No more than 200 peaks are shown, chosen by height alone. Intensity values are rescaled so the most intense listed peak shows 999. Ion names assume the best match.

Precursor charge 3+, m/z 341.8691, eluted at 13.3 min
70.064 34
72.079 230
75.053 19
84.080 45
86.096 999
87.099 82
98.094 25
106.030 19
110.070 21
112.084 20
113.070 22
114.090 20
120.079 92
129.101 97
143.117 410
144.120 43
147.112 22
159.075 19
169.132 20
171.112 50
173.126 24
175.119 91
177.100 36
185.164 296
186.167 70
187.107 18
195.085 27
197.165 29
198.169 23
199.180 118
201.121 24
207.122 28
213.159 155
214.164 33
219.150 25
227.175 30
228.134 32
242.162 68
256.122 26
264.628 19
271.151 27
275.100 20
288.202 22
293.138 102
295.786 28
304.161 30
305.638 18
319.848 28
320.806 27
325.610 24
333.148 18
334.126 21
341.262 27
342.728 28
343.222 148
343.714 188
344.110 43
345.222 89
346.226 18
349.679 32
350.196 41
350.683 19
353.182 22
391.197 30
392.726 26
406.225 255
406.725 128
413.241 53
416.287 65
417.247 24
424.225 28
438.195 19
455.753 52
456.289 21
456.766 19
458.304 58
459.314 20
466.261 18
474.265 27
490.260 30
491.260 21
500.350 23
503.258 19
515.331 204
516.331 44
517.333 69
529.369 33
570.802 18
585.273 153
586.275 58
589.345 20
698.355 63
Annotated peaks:
175.119  y1
304.161  y2
391.197  y3
264.628  y4(2+)
585.273  y5
293.138  y5(2+)
698.355  y6
349.679  y6(2+)
406.225  y7(2+)
271.151  y7(3+)
455.753  y8(2+)
213.159  b2
185.164  a2
143.117  IG-CO internal
171.112  IG internal
199.180  LI-CO internal
227.175  LI internal
72.079  imm V
86.096  imm L/I
110.070  imm H
87.099  imm L/I iso1
144.120  IG-CO internal iso1
186.167  a2 iso1
214.164  b2 iso1
406.725  y7(2+) iso1
586.275  y5 iso1
Top hit: LVLIGHSER, probability 0.99
Precursor mass error: -1.8 ppm | Backbone bonds with an ion: 8 of 8 | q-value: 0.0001 | Species: Pseudomonas taiwanensis | Stretches of unproven order: none

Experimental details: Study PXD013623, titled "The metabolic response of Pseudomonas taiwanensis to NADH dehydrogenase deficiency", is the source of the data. Material from Pseudomonas taiwanensis was analysed. Cells sampled at OD600 0.5, 2.5 and after glucose depletion; proteins extracted from biomass and prepared for shotgun proteomics by a published protocol; LC-MS on an Agilent 6550 iFunnel Q-TOF. Sample details: strain: VLB120; material: cells. Proteins were proteolysed with trypsin. The measurements were made on 6550 iFunnel Q-TOF LC/MS.